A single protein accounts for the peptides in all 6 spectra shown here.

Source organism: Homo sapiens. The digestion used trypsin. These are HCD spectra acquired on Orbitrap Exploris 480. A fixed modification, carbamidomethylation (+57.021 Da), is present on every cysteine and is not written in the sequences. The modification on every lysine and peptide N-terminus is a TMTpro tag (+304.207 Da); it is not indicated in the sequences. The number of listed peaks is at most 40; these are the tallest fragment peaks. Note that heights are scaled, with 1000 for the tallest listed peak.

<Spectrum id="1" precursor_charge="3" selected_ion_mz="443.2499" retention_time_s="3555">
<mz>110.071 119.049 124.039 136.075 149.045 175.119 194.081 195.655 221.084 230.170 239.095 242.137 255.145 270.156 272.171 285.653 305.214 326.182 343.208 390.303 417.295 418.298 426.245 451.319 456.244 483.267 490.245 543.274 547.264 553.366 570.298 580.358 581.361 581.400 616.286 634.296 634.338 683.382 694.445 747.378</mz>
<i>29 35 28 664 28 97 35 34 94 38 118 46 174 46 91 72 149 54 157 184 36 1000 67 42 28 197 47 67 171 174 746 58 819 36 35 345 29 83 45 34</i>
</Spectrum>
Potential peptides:
1. IYISGM[Oxidation]APR, 0.99
Peak labels:
- Y immonium, 136.075
- y1, 175.119
- y2-NH3, 255.145
- y2, 272.171
- tag ion, 305.214
- y3-NH3, 326.182
- y3, 343.208
- a1, 390.303
- b1, 418.298
- y4-CH4SO, 426.245
- y5-CH4SO, 483.267
- y4, 490.245
- y5, 547.264
- a2, 553.366
- y6-CH4SO, 570.298
- b2, 581.361
- y6-H2O, 616.286
- y6, 634.296
- y7-CH4SO, 683.382
- b3, 694.445
- y7, 747.378

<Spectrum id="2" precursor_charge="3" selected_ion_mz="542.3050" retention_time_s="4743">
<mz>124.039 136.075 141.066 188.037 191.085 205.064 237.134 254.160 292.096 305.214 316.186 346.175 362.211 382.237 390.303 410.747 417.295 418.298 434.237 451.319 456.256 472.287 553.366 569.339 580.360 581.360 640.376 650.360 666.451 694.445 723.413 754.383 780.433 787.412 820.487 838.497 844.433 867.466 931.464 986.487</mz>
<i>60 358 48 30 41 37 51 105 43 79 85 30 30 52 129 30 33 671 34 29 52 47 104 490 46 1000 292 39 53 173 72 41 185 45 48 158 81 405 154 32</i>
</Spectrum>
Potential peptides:
1. IYISGM[Oxidation]APRPSL, 0.99
Peak labels:
- Y immonium, 136.075
- GM[Oxidation] internal, 205.064
- PR internal, 254.160
- SGM[Oxidation] internal, 292.096
- tag ion, 305.214
- y3, 316.186
- a1, 390.303
- b1, 418.298
- y4, 472.287
- a2, 553.366
- y5, 569.339
- b2, 581.360
- y6, 640.376
- a3, 666.451
- b3, 694.445
- y7-CH4SO, 723.413
- y8-CH4SO, 780.433
- y7, 787.412
- b5-H2O, 820.487
- b5, 838.497
- y8, 844.433
- y9-CH4SO, 867.466
- y9, 931.464

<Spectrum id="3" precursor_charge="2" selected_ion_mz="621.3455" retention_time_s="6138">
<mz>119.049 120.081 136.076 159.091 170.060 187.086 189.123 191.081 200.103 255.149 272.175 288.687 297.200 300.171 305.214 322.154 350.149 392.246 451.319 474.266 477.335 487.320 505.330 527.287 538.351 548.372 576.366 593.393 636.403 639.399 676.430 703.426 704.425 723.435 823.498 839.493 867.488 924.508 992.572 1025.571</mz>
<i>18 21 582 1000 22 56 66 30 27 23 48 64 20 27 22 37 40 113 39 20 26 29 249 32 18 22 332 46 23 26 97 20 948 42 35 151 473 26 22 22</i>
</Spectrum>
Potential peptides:
1. SIAQYWLG, 0.99
Peak labels:
- Y immonium, 136.076
- W immonium, 159.091
- y2, 189.123
- AQ internal, 200.103
- WL-CO internal, 272.175
- WL internal, 300.171
- tag ion, 305.214
- YW-CO internal, 322.154
- YW internal, 350.149
- b1, 392.246
- a2, 477.335
- b2-H2O, 487.320
- b2, 505.330
- a3, 548.372
- b3, 576.366
- a4, 676.430
- b4, 704.425
- a5, 839.493
- b5, 867.488

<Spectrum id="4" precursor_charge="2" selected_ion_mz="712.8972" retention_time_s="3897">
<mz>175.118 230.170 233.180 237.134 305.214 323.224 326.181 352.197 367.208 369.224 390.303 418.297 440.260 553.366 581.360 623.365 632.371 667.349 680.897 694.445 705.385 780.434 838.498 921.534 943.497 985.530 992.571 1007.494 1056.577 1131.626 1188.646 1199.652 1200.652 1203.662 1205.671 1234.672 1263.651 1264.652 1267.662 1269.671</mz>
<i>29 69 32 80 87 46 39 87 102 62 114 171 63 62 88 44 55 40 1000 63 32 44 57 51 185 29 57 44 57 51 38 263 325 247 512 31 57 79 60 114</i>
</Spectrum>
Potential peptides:
1. IYISGM[Oxidation]APRP, 0.99
Peak labels:
- tag ion, 305.214
- y3-NH3, 352.197
- y3, 369.224
- a1, 390.303
- b1, 418.297
- y4, 440.260
- a2, 553.366
- b2, 581.360
- y7-CH4SO, 667.349
- precursor-CH4SO^2, 680.897
- b3, 694.445
- y8-CH4SO, 780.434
- b5, 838.498
- b6-CH4SO, 921.534
- y9-CH4SO, 943.497
- b6, 985.530
- b7-CH4SO, 992.571
- y9, 1007.494
- b7, 1056.577

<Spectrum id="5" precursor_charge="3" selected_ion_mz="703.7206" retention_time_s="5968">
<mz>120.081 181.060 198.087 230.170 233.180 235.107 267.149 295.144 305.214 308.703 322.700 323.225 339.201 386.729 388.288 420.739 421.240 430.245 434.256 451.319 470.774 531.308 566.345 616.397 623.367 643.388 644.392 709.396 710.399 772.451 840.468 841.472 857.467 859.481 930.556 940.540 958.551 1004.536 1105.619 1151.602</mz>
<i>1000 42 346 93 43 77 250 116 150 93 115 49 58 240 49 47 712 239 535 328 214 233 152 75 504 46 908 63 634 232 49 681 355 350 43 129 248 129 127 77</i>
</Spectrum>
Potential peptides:
1. EPIQSVFFFSGDK, 0.99
Peak labels:
- F immonium, 120.081
- FS internal, 235.107
- FF-CO internal, 267.149
- FF internal, 295.144
- tag ion, 305.214
- PIQ internal, 339.201
- b1, 434.256
- y1, 451.319
- b2, 531.308
- y2, 566.345
- a3, 616.397
- y3, 623.367
- b3, 644.392
- y4, 710.399
- b4, 772.451
- b5-H2O, 841.472
- y5, 857.467
- b5, 859.481
- a6, 930.556
- b6-H2O, 940.540
- b6, 958.551
- y6, 1004.536
- b7, 1105.619
- y7, 1151.602

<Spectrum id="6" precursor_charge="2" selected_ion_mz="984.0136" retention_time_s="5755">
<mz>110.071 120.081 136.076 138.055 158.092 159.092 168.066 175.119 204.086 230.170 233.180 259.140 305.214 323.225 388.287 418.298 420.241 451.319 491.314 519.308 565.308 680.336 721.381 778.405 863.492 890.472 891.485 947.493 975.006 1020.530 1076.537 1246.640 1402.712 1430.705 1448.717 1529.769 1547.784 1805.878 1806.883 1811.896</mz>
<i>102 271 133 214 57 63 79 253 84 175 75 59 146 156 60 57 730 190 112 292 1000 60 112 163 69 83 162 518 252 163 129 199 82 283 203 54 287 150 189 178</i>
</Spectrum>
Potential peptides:
1. DVW[Oxidation]GIEGPIDAAFTR, 0.90
Peak labels:
- F immonium, 120.081
- y1-NH3, 158.092
- W immonium, 159.092
- y1, 175.119
- y2-NH3, 259.140
- tag ion, 305.214
- b1, 420.241
- a2, 491.314
- b2, 519.308
- y5, 565.308
- y6, 680.336
- b3, 721.381
- b4, 778.405
- a5, 863.492
- y8, 890.472
- b5, 891.485
- y9, 947.493
- precursor-H2O^2, 975.006
- b6, 1020.530
- y10, 1076.537
- y12, 1246.640
- b10, 1402.712
- y13-H2O, 1430.705
- y13, 1448.717
- y14-H2O, 1529.769
- y14, 1547.784

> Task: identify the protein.
Vitronectin (VTN, P04004).

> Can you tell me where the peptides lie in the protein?
DVWGIEGPIDAAFTR (198-212), IYISGMAPR (354-362), IYISGMAPRP (354-363), IYISGMAPRPSL (354-365), EPIQSVFFFSGDK (431-443), SIAQYWLG (464-471).

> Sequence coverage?
48 out of 478 residues (10%).